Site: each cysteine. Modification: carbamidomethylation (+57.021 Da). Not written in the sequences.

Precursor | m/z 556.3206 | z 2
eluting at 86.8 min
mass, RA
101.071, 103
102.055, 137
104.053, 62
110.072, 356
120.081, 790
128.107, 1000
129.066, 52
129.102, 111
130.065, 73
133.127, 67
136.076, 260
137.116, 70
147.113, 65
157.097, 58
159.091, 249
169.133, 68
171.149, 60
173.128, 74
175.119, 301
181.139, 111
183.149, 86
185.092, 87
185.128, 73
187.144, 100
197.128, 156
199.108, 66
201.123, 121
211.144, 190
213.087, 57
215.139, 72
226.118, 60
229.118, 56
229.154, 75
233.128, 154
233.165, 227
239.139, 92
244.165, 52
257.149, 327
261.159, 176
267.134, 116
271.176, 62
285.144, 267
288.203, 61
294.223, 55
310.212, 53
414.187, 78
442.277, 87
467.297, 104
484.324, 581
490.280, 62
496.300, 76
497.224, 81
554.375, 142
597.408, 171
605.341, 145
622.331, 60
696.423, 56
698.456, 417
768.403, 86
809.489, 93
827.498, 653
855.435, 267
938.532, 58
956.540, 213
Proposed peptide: (ac)-LEETLPVIR (almost certain)
Theoretical neutral mass: 1110.6285 Da
Explained intensity: 53%
Backbone bonds with an ion: 7 of 8
Protein: ATPase GET3 (GET3, O43681)
Location: 222-230
Organism: Homo sapiens
Observed mass: 1110.627 Da
Ion assignments:
175.119: y1 +R
288.203: y2 +I
484.324: y4 +PV
597.408: y5 +L
698.456: y6 +T
827.498: y7 +E
956.540: y8 +E
285.144: b2 +(ac)-LE
414.187: b3 +E
271.176: y2-NH3
467.297: y4-NH3
809.489: y7-H2O
938.532: y8-H2O
267.134: b2-H2O
497.224: b4-H2O
128.107: a1
257.149: a2
169.133: internal PV-CO
183.149: internal LP-CO
187.144: internal TL-CO
197.128: internal PV
211.144: internal LP
215.139: internal TL
310.212: internal LPV
102.055: imm. E

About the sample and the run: Species of origin: Homo sapiens. Protease used: trypsin. The spectra were recorded with HCD fragmentation.